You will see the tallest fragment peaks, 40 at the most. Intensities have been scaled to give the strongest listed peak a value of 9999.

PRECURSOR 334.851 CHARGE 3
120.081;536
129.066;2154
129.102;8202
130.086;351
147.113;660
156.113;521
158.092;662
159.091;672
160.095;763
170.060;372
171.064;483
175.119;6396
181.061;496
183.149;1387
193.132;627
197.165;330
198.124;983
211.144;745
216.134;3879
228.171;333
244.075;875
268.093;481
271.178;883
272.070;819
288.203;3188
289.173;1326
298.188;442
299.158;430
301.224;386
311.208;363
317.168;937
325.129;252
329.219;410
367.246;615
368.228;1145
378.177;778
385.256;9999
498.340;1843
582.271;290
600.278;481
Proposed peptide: EC(+57.02)SKLPLR
Probability correct: 99%
Could also be: none found
Mods: carbamidomethylation on C2 | Chemical formula: C42H75N13O13S | Explained intensity: 61% | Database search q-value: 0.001 | Protein: Isoform C of Fibulin-1 (FBLN1, P23142-4) | Residues: 578-585 | Taxon: Homo sapiens | Neutral mass: 1001.531 Da | Order not shown by the fragments: E1-K4
Marked peaks:
120.081;536 ?
129.066;2154 ?
129.102;8202 ?
130.086;351 ?
147.113;660 ?
156.113;521 ?
158.092;662 y1-NH3
159.091;672 ?
160.095;763 ?
170.060;372 ?
171.064;483 ?
175.119;6396 y1
181.061;496 ?
183.149;1387 internal LP-CO
193.132;627 y3(2+)
197.165;330 ?
198.124;983 internal SK-H2O
211.144;745 internal LP
216.134;3879 internal SK
228.171;333 ?
244.075;875 ?
268.093;481 ?
271.178;883 y2-NH3
272.070;819 b2-H2O
288.203;3188 y2
289.173;1326 ?
298.188;442 ?
299.158;430 ?
301.224;386 ?
311.208;363 internal SKL-H2O
317.168;937 ?
325.129;252 ?
329.219;410 internal SKL
367.246;615 y3-H2O
368.228;1145 y3-NH3
378.177;778 ?
385.256;9999 y3
498.340;1843 y4
582.271;290 ?
600.278;481 b5-H2O

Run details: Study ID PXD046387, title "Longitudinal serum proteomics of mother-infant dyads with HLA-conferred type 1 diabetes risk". The specimen is from Homo sapiens. Enzymatic digestion was performed using trypsin. Fragmentation was carried out by HCD, with Q Exactive HF as the instrument.